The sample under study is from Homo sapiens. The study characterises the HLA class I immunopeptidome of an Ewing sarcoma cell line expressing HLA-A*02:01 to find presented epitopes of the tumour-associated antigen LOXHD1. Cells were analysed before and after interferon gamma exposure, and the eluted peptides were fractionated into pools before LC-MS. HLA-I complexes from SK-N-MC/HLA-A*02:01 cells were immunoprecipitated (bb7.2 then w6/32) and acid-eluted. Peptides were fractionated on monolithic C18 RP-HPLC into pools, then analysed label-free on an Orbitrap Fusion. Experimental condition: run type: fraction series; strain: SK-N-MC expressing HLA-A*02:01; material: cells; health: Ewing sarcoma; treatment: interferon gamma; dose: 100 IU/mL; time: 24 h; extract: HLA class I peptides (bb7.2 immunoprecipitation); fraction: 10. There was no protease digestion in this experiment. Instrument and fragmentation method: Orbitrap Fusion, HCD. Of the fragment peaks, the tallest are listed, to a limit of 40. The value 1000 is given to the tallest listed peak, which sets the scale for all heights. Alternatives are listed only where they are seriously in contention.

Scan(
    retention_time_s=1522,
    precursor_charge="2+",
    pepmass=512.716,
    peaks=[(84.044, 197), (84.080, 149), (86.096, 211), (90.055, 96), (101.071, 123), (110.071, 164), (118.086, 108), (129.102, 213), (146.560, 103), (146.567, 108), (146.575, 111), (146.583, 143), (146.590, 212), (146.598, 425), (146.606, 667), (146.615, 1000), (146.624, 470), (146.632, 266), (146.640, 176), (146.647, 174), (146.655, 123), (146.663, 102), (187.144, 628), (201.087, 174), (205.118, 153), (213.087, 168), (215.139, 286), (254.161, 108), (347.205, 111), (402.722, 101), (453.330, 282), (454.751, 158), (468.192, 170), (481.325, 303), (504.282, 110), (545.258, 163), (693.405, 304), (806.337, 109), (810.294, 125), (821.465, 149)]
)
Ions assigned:
y1 90.06
y7 810.29
b2 215.14
b5 545.26
b7 806.34
y2-H2O 201.09
a2 187.14
immonium E-H2O 84.04
immonium L/I 86.10
Putative peptide: TLSENNM(+15.99)EA
Confidence: 0.99
Bonds covered: 4 of 8 | Species: Homo sapiens